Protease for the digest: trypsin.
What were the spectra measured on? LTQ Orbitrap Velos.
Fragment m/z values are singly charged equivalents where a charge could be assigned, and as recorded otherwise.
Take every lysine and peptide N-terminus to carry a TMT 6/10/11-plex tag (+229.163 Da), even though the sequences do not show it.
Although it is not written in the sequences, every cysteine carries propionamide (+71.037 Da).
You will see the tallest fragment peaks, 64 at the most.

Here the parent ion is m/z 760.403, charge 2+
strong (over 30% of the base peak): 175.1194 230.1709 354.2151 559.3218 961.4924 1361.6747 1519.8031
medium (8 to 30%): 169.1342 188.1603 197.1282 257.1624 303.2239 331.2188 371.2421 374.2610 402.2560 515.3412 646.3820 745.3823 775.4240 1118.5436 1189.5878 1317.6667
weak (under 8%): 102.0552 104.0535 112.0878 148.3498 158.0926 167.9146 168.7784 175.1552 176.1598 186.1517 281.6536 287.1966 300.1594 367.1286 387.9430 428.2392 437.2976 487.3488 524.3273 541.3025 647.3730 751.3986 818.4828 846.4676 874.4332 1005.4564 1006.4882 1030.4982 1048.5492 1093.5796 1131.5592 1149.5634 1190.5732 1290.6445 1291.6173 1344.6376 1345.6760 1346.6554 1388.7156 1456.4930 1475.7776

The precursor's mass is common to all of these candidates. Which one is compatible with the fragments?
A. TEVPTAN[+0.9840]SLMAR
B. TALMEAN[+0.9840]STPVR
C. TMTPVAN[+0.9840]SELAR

B
Matching b and y ions: 6 for A, 17 for B and 4 for C.

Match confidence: 99%
Interpreted peaks: 175.1194 (y1), 371.2421 (y3), 559.3218 (y5), 745.3823 (y7), 874.4332 (y8), 1005.4564 (y9), 1118.5436 (y10), 1189.5878 (y11), 331.2188 (b1), 402.2560 (b2), 515.3412 (b3), 646.3820 (b4), 775.4240 (b5), 846.4676 (b6), 961.4924 (b7), 1149.5634 (b9), 1345.6760 (b11), 158.0926 (y1-NH3), 257.1624 (y2-NH3), 354.2151 (y3-NH3), 541.3025 (y5-H2O), 1030.4982 (b8-H2O), 1131.5592 (b9-H2O), 303.2239 (a1), 374.2610 (a2), 487.3488 (a3), 751.3986 (prec-H2O(2+)), 1519.8031 (prec), 169.1342 (internal PV-CO), 197.1282 (internal PV), 102.0552 (immonium E), 104.0535 (immonium M), 112.0878 (immonium R-NH3), 230.1709 (whole tag)